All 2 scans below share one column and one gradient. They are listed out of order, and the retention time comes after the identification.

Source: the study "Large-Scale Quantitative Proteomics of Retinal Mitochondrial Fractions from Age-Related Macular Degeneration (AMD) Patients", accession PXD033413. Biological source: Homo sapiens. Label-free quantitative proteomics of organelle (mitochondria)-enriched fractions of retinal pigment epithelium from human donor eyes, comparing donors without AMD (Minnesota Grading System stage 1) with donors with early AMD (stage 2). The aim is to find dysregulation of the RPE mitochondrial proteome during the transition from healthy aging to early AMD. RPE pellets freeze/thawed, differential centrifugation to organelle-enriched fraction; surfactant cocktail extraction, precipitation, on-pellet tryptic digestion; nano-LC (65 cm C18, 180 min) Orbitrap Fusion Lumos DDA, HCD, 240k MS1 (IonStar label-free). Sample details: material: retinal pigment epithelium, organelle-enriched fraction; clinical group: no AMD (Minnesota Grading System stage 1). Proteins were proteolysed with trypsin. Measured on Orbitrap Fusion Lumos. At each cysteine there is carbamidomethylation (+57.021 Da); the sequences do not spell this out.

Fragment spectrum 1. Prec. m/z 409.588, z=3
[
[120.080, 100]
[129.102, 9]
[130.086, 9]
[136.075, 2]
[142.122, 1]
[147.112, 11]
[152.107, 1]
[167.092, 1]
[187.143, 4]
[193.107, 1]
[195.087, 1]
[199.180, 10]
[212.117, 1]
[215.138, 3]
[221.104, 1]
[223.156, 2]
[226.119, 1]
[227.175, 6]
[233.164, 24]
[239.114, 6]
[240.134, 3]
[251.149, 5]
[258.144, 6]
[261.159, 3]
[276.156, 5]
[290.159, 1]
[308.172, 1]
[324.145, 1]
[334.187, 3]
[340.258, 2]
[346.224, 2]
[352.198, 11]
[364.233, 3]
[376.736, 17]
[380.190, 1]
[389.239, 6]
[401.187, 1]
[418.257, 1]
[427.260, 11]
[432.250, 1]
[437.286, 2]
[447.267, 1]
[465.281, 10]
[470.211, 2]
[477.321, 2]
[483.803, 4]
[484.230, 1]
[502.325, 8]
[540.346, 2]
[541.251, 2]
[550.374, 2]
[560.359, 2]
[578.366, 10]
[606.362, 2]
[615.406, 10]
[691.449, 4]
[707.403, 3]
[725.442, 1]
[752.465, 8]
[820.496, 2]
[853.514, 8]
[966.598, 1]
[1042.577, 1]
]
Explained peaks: 147.112 is y1 +K; 276.156 is y2 +E; 389.239 is y3 +L; 502.325 is y4 +L; 615.406 is y5 +L; 752.465 is y6 +H; 376.736 is y6++; 853.514 is y7 +T; 427.260 is y7++; 966.598 is y8 +L; 483.803 is y8++; 540.346 is y9++ +L; 261.159 is b2 +FL; 129.102 is y1-H2O; 130.086 is y1-NH3; 258.144 is y2-H2O; 418.257 is y7-H2O++; 233.164 is a2; 187.143 is internal LT-CO; 199.180 is internal LL-CO; 215.138 is internal LT; 221.104 is internal TH-H2O; 223.156 is internal HL-CO; 227.175 is internal LL; 239.114 is internal TH; 251.149 is internal HL; 334.187 is internal LTH-H2O; 340.258 is internal LLL; 352.198 is internal LTH; 364.233 is internal HLL; 465.281 is internal LLTH; 477.321 is internal HLLL; 120.080 is imm(F)
Call: FLLTHLLLEK
Confidence in the match: secure, 99%
RT (min): 105.6

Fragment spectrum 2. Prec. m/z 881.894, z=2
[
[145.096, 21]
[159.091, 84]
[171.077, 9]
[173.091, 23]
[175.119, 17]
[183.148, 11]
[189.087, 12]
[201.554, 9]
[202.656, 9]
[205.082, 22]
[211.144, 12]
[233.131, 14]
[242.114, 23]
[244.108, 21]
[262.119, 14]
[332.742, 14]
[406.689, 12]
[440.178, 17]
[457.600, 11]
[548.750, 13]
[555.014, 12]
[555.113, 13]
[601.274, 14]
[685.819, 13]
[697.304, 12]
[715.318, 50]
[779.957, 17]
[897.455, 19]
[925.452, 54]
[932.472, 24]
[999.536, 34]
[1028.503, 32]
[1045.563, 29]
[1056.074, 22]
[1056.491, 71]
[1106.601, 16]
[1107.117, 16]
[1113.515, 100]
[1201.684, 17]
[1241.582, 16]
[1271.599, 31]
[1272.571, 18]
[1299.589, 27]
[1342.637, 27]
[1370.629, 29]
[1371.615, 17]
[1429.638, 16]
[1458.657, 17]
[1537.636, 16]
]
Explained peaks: 205.082 is y2 +AD; 601.274 is b4; 715.318 is b5 +N; 925.452 is b7 +PL; 1056.491 is b8 +M; 1113.515 is b9 +G; 1299.589 is b10 +W; 1370.629 is b11 +A; 685.819 is b11++; 697.304 is b5-H2O; 548.750 is b9-NH3++; 897.455 is a7; 1028.503 is a8; 1271.599 is a10; 1342.637 is a11; 145.096 is internal TA-CO; 171.077 is internal ST-H2O; 173.091 is internal TA; 183.148 is internal PL-CO; 189.087 is internal ST; 211.144 is internal PL; 244.108 is internal GW; 159.091 is imm(W)
Call: ERWENPLMGWASTAD
Confidence in the match: secure, 99%
RT (min): 121.9